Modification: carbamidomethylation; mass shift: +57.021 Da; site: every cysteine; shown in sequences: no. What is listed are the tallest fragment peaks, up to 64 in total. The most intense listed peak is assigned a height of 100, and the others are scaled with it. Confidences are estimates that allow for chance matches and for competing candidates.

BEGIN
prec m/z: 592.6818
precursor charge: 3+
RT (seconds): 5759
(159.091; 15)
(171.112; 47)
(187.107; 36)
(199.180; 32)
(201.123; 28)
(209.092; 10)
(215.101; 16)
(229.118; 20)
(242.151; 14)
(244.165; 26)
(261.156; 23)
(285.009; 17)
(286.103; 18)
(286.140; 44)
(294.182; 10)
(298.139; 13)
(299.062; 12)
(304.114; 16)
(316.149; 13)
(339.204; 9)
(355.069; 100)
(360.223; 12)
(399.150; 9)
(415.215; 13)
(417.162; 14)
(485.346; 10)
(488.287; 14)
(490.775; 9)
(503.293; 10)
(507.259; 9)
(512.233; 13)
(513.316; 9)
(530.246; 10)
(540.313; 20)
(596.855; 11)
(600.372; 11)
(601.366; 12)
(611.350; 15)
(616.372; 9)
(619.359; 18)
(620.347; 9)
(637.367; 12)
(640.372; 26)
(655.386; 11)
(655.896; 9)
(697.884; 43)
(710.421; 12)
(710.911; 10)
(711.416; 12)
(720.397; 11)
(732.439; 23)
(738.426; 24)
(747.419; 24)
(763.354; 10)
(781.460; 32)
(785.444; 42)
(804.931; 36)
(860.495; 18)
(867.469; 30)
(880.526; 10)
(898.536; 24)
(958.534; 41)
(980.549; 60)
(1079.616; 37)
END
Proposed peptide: QPLQGILQLGQDLKPK
Confidence: 0.99
Molecular formula: C80H138N22O23
Share of listed intensity explained: 20%
Bond coverage: 7 of 15
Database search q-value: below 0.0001
Neutral mass: 1775.024 Da
Stretches of unproven order: Q1-L3, Q4-I6, L7-Q8, G10-Q11, L13-K14, P15-K16
Fragment matches:
  209.092 b2-NH3
  244.165 y2
  339.204 b3
  485.346 y4
  507.259 b5-NH3
  600.372 y5
  619.359 b6-H2O
  620.347 b6-NH3
  637.367 b6
  710.421 y6-H2O
  710.911 y13-NH3++
  711.416 y13-NH3++ isotope
  732.439 b7-H2O
  785.444 y7
  860.495 b8-H2O
  880.526 y8-H2O
  898.536 y8
Probably co-isolated: GLDVDSLVIEHIQVNK, charge 3, m/z 593.66; its peaks: b2 171.112, y2 261.156, b3 286.140, y3 360.223, y5 601.366, y6 738.426, y7 867.469, y8 980.549, y9 1079.616

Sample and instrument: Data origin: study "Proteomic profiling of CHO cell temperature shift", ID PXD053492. In terms of species, the sample is from Cricetulus griseus. Cells were lysed in RIPA buffer with sonication, then digested with trypsin by semi-automated SP3. Peptides were separated by nano C18 reversed-phase LC with a 150 min gradient and analysed by Orbitrap DDA (top 20 HCD) in positive mode. Recorded for this sample: strain: CHO-K1 (monoclonal antibody producing); material: cells; medium: SFM-II; treatment: temperature shift to 31 °C. The protein sample was treated with trypsin for digestion. Acquisition: HCD on Orbitrap Eclipse.